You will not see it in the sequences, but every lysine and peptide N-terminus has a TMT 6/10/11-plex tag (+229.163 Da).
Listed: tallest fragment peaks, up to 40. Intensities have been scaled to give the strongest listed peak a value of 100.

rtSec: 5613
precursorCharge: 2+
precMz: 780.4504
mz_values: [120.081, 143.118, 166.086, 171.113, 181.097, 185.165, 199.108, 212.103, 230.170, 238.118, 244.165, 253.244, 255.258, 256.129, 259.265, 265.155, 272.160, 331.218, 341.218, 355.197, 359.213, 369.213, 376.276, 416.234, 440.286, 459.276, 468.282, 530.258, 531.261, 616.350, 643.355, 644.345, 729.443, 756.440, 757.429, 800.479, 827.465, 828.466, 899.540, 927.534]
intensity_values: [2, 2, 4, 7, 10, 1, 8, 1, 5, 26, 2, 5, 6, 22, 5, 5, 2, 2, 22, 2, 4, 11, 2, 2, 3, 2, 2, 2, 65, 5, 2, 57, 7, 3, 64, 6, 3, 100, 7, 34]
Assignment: EGDIIAVPTGIVF, confident, 99%
Calculated monoisotopic mass: 1558.8810 Da
Precursor mass error: +3.4 ppm
Explained intensity: 86%
Bond coverage: 9 of 12
Observed mass: 1558.886 Da
Specificity: one end was not made by the enzyme
Stretches of unproven order: P8-I11
Annotation: 166.086 is y1 +F, 265.155 is y2 +V, 359.213 is b1 +E, 416.234 is b2 +G, 531.261 is b3 +D, 644.345 is b4 +I, 757.429 is b5 +I, 828.466 is b6 +A, 927.534 is b7 +V, 331.218 is a1, 616.350 is a4, 899.540 is a7, 143.118 is internal AV-CO, 171.113 is internal AV, 181.097 is internal PT-H2O, 199.108 is internal PT, 238.118 is internal PTG-H2O, 256.129 is internal PTG, 272.160 is internal TGI, 355.197 is internal VPTG, 369.213 is internal AVPT, 468.282 is internal PTGIV, 120.081 is immonium F, 230.170 is intact tag

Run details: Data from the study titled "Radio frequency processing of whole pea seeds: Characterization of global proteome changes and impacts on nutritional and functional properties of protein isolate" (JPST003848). Taxon: Lathyrus oleraceus subsp. oleraceus. The sample: material: seed protein isolate. Protease used: trypsin. Run on Q Exactive.